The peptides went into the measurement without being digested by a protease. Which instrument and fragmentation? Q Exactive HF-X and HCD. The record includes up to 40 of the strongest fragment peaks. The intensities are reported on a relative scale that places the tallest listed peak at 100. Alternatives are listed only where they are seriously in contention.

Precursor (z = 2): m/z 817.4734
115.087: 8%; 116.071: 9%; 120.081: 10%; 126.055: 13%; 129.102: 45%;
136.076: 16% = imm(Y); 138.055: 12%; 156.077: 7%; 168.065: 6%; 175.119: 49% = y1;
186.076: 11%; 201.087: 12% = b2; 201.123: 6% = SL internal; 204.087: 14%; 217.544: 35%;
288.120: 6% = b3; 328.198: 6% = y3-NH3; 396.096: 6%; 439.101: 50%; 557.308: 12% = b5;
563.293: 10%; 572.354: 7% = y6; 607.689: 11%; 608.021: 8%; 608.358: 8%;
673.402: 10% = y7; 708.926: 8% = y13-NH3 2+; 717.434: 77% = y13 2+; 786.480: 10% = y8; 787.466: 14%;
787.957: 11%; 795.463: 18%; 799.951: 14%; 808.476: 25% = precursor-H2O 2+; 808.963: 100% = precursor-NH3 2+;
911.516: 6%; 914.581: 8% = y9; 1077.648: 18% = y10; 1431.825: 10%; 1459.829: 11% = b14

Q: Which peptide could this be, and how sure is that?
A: AESLRYKLTGGLAVR
Confidence: almost certain, 99%

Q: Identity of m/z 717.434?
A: mz=717.434; ion=y13 2+; description=the last 13 residues (SLRYKLTGGLAVR), charge 2+

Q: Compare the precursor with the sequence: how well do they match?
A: The calculated m/z is 817.4728, so the error is +0.7 ppm.